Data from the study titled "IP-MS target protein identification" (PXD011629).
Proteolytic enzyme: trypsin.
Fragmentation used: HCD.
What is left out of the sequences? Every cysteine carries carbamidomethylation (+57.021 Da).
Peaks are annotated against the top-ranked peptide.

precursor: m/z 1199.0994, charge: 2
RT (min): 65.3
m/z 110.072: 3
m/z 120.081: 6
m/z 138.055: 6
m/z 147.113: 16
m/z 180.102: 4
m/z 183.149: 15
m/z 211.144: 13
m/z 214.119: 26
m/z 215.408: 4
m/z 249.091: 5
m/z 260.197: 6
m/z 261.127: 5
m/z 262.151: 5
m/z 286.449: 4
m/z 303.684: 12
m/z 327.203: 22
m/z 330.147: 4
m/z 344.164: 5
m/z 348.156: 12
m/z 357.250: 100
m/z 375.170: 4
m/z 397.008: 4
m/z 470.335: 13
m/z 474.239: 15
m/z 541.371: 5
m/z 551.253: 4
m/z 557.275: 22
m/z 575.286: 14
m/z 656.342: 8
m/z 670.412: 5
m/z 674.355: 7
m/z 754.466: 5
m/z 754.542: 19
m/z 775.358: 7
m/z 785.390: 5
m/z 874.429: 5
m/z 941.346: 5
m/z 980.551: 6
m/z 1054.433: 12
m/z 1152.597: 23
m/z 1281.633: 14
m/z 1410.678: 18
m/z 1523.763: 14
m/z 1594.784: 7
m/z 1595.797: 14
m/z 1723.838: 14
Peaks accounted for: y1 +K = 147.11 | y2 +L = 260.20 | y3 +P = 357.25 | y4 +I = 470.34 | y5 +A = 541.37 | y6 +E = 670.41 | y8 +YF = 980.55 | y10 +GD = 1152.60 | y11 +E = 1281.63 | y12 +E = 1410.68 | y13 +L = 1523.76 | y14 +A = 1594.78 | y15 +E = 1723.84 | b2 +VN = 214.12 | b3 +L = 327.20 | b4 +M(+15.99) = 474.24 | b5 +T = 575.29 | b6 +V = 674.36 | b8 +EA = 874.43 | b5-H2O = 557.28 | b6-H2O = 656.34 | b7-H2O = 785.39 | internal-IP-CO = 183.15 | internal-IP = 211.14 | internal-M(+15.99)T = 249.09 | internal-LM(+15.99) = 261.13 | internal-M(+15.99)TV-H2O = 330.15 | internal-M(+15.99)TV = 348.16 | internal-NLM(+15.99) = 375.17 | imm F = 120.08 | y14+i = 1595.80
Proposed peptide: VNLM(+15.99)TVEALEEGDYFEAIPLK (high)
Share of listed intensity explained: 82%
Bonds covered: 17 of 20
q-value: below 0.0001
Organism: Homo sapiens
Order not shown by the fragments: V1-N2, G12-D13, Y14-F15